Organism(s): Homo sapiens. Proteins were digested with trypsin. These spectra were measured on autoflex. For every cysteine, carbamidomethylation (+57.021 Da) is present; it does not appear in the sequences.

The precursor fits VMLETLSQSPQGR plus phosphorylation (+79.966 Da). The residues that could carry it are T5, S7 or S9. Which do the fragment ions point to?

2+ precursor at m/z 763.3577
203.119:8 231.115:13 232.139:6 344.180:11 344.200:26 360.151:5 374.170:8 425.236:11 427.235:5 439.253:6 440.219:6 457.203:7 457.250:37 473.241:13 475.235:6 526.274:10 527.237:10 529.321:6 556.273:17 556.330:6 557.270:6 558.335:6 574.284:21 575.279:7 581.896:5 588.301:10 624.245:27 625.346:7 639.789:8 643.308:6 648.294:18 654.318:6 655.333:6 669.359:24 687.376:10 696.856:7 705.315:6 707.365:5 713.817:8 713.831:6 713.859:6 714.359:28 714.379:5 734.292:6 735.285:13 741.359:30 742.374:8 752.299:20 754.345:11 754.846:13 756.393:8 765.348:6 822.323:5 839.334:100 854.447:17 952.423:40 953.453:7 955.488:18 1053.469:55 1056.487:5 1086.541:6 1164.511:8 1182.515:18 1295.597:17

The peptide is VMLETLSQS(+79.97)PQGR; the site is S9. The signal assigned to y(5) at 624.245 and y(6) at 752.299 is compatible with S9 and not with S7. Supporting ion data: y(5) at 624.245, y(7) at 839.334 and y(8) at 952.423. Fit: S9, not T5.

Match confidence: confident, 99%
Fragment annotation: 203.119 [a(2)]; 231.115 [b(2)]; 232.139 [y(2)]; 344.180 [internal LET]; 344.200 [b(3)]; 374.170 [internal MLE]; 440.219 [y(4)-NH3]; 457.250 [y(4)]; 473.241 [b(4)]; 526.274 [y(5)-H3PO4]; 527.237 [y(9) 2+]; 556.273 [b(5)-H2O]; 574.284 [b(5)]; 624.245 [y(5)]; 639.789 [y(11)-NH3 2+]; 648.294 [y(11) 2+]; 669.359 [b(6)-H2O]; 687.376 [b(6)]; 705.315 [y(12)-NH3 2+]; 713.817 [y(12) 2+]; 714.379 [p-H3PO4 2+]; 734.292 [y(6)-H2O]; 735.285 [y(6)-NH3]; 741.359 [y(7)-H3PO4]; 752.299 [y(6)]; 754.345 [p-H2O 2+]; 754.846 [p-NH3 2+]; 756.393 [b(7)-H2O]; 822.323 [y(7)-NH3]; 839.334 [y(7)]; 854.447 [y(8)-H3PO4]; 952.423 [y(8)]; 955.488 [y(9)-H3PO4]; 1053.469 [y(9)]; 1164.511 [y(10)-H2O]; 1182.515 [y(10)]; 1295.597 [y(11)]